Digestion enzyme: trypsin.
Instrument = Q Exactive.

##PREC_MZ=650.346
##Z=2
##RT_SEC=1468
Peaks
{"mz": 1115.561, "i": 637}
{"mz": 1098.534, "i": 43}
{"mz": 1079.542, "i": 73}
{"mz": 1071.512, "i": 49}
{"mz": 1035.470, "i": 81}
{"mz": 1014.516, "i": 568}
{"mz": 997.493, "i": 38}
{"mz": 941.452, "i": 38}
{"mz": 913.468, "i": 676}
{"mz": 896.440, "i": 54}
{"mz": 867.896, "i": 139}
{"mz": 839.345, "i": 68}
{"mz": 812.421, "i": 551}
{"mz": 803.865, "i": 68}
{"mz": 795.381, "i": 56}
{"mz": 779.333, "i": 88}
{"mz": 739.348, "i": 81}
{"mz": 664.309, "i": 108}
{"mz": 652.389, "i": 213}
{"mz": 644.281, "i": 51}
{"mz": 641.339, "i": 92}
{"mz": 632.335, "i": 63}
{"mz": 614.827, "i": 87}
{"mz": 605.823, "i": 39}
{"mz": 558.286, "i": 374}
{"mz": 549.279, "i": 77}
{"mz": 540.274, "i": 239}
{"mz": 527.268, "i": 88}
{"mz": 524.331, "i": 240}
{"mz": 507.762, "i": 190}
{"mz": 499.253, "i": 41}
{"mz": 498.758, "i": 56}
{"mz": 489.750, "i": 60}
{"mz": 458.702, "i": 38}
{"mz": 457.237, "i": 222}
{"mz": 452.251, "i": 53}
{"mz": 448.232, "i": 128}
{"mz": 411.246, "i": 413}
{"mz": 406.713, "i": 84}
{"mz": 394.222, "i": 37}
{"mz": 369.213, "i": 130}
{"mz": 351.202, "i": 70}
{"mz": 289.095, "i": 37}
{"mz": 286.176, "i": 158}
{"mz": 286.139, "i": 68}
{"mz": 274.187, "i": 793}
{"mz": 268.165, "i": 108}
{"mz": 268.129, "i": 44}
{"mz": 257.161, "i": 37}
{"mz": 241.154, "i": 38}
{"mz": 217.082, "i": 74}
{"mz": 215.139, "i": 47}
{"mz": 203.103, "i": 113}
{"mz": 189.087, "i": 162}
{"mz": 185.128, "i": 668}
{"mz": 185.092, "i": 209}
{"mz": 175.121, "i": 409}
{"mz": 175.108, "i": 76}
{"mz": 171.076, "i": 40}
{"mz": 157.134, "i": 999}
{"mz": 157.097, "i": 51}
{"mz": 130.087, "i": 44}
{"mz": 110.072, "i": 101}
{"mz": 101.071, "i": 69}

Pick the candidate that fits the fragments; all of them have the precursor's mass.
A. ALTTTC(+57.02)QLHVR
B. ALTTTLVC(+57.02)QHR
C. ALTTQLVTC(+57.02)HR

Result: A, ALTTTC(+57.02)QLHVR. Ion types: b and y; matched: 16 for A, 12 for B and 10 for C.

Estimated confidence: 0.99
Ion assignments:
mz,ion
101.071,Q immonium
110.072,H immonium
157.134,a2
175.108,int TT-CO
175.121,y1
185.092,int TT-H2O
185.128,b2
203.103,int TT
215.139,int LT
257.161,y2-NH3
268.165,b3-H2O
274.187,y2
286.176,b3
289.095,int C(+57.02)Q
369.213,b4-H2O
394.222,y3-NH3
406.713,y6 2+
411.246,y3
448.232,y7-H2O 2+
457.237,y7 2+
498.758,y8-H2O 2+
499.253,y8-NH3 2+
507.762,y8 2+
524.331,y4
549.279,y9-H2O 2+
558.286,y9 2+
605.823,y10-H2O 2+
614.827,y10 2+
641.339,p-H2O 2+
652.389,y5
812.421,y6
896.440,y7-NH3
913.468,y7
997.493,y8-NH3
1014.516,y8
1098.534,y9-NH3
1115.561,y9